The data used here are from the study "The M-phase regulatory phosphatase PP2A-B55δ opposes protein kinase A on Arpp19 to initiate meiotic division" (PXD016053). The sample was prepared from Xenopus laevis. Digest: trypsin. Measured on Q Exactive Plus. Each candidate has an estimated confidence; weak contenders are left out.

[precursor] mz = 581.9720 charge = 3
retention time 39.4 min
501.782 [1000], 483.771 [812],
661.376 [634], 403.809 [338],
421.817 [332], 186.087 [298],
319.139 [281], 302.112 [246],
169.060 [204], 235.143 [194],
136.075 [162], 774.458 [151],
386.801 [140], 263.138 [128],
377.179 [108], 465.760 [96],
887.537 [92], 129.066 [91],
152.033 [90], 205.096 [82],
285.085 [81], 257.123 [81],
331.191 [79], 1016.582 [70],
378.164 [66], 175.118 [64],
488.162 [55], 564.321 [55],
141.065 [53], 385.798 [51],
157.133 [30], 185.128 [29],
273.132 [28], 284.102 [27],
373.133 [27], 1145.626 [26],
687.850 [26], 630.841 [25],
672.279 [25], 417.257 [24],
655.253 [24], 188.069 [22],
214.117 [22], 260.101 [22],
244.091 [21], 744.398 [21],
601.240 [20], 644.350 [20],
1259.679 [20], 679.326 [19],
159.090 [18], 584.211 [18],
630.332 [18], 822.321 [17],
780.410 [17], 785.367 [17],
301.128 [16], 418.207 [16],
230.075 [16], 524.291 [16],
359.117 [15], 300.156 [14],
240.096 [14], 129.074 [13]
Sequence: GQALDNEEIIPFNKR
Conf.: near certain
PTMs: none
Molecular formula: C76H122N22O25
Calculated mass: 1742.8951 Da
Precursor error: -0.6 ppm
Explained intensity: 29%
Backbone bonds with an ion: 12 of 14
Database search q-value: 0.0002
Fragment annotation: 169.06 -> b2-NH3+ | 175.12 -> y1+ | 186.09 -> b2+ | 240.10 -> b3-NH3+ | 257.12 -> b3+ | 300.16 -> int ALD | 331.19 -> y5++ | 359.12 -> int DNE | 373.13 -> int NEE | 417.26 -> y3+ | 488.16 -> int DNEE | 564.32 -> y4+ | 630.33 -> y10++ | 644.35 -> y5-NH3+ | 661.38 -> y5+ | 687.85 -> y11++ | 744.40 -> y12++ | 774.46 -> y6+ | 887.54 -> y7+ | 1016.58 -> y8+ | 1145.63 -> y9+ | 1259.68 -> y10+